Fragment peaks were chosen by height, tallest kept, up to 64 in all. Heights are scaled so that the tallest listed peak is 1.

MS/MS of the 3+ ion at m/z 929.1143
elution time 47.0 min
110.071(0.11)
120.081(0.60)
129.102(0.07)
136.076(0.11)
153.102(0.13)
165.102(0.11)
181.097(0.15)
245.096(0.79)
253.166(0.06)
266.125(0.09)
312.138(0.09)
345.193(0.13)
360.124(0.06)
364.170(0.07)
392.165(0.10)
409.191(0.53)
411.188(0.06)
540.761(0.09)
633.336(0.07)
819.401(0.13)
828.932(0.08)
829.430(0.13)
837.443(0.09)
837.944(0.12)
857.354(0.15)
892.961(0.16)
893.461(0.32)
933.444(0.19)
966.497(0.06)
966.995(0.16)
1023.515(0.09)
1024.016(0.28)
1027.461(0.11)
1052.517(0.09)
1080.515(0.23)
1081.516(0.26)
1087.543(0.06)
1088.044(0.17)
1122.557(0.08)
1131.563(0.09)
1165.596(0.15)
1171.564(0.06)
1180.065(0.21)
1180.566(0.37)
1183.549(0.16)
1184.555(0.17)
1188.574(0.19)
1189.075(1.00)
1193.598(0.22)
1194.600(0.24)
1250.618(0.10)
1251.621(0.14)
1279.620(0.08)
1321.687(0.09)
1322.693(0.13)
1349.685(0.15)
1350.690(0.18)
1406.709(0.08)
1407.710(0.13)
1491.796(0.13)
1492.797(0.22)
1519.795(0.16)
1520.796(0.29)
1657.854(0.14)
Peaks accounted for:
mz,ion
120.08,imm. F
1180.57,b21-NH3(2+) 13C
893.46,b16(2+) 13C
1081.52,b9 13C
1194.60,b10 13C
1080.52,b9
1492.80,a14 13C
1193.60,b10
1180.07,b21-NH3(2+)
933.44,b8
1188.57,b21(2+)
1350.69,b12 13C
892.96,b16(2+)
1519.80,b14
1349.69,b12
1165.60,a10
1251.62,b11 13C
829.43,b15(2+) 13C
1491.80,a14
1407.71,b13 13C
1322.69,a12 13C
819.40,b7
110.07,imm. H
1250.62,b11
392.17,y3-H2O
1052.52,a9
1023.52,b18(2+)
540.76,b9(2+)
1321.69,a12
1406.71,b13
828.93,b15(2+)
1122.56,b20-NH3(2+)
633.34,b5
966.50,b17(2+)
1087.54,b19(2+)
253.17,b2-NH3
360.12,internal DPM(ox)
ID: LRDTFGENFIGVGIHQFNQSDPM(ox)F, probability 0.85
PTMs: oxidation on M23
Molecular formula: C125H181N33O38S
Monoisotopic mass: 2784.2966 Da
Error: +8.8 ppm
Share of listed intensity explained: 52%
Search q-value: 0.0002
Peptide ends: one end was not made by the enzyme
Order not shown by the fragments: L1-F5, G6-E7, S20-D21, P22-F24

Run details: The sample derives from Prevotella intermedia ATCC 25611 = DSM 20706. Recorded for this sample: strain: ATCC 25611. Digestion of the proteins employed trypsin. Instrument | Orbitrap Fusion Lumos.